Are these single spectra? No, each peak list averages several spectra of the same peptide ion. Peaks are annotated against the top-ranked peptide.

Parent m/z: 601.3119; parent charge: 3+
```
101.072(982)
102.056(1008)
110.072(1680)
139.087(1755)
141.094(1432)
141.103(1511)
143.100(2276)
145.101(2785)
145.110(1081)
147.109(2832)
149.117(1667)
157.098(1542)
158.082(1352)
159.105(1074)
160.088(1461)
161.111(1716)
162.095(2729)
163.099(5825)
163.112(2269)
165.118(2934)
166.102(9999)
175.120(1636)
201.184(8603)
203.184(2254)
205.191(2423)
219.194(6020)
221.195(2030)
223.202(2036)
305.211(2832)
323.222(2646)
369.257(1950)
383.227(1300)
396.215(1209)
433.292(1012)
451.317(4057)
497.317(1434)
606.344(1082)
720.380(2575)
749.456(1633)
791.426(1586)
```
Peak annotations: 451.317 y_1, 606.344 b_3, 720.380 b_4, 791.426 b_5, 102.056 Imm-E, 305.211 whole tag
Peptide: (itraq8)-SVDNAAEAC(cam)EK(itraq8)
How sure: 90%
Modifications: an iTRAQ 8-plex tag on the N-terminus, carbamidomethylation on C9 and an iTRAQ 8-plex tag on K11
Formula: C60[13C]14H124N20[15N]2O27S
Backbone bonds with an ion: 4 of 10
Protein match: Lactoylglutathione lyase (gloA, P0AC81)
Organism: Escherichia coli

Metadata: The biological material was derived from Escherichia coli. Fragmentation mode: HCD.